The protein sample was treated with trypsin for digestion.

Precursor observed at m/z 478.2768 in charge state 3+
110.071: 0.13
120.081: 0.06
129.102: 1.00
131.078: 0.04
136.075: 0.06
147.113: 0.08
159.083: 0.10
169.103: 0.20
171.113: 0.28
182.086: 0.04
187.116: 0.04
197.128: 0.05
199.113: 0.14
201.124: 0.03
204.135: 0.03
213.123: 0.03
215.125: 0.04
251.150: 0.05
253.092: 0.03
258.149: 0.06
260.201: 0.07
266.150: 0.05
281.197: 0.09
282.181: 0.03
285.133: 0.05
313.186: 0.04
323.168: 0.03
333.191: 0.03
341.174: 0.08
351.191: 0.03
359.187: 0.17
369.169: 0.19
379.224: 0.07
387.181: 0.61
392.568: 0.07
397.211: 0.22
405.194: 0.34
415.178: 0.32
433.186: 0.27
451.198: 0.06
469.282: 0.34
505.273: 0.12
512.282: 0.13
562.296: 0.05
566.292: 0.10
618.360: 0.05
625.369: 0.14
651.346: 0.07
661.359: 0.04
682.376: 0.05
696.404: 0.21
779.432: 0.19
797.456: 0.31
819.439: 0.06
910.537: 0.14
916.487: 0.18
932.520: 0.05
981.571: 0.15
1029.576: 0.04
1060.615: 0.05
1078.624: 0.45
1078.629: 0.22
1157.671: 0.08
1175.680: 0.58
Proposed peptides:
1) GVTPPAITALDHLK | 99%
Elemental formula: C65H109N17O19
Mass error: +0.0 ppm
Explained intensity: 46%
Cleavages seen: 9 of 13
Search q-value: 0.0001
Annotated peaks: imm(H) 110.07, a2 129.10, y1 147.11, int(VT) 201.12, int(HL) 251.15, int(DH) 253.09, b3 258.15, int(PPA) 266.15, int(PAI) 282.18, y5^2 313.19, y11^3 392.57, b6-18 505.27, y4 512.28, b7-18 618.36, y5 625.37, y6 696.40, y7-18 779.43, y7 797.46, y8 910.54, y9 981.57, y10-18 1060.62, y10 1078.62, y11-18 1157.67, y11 1175.68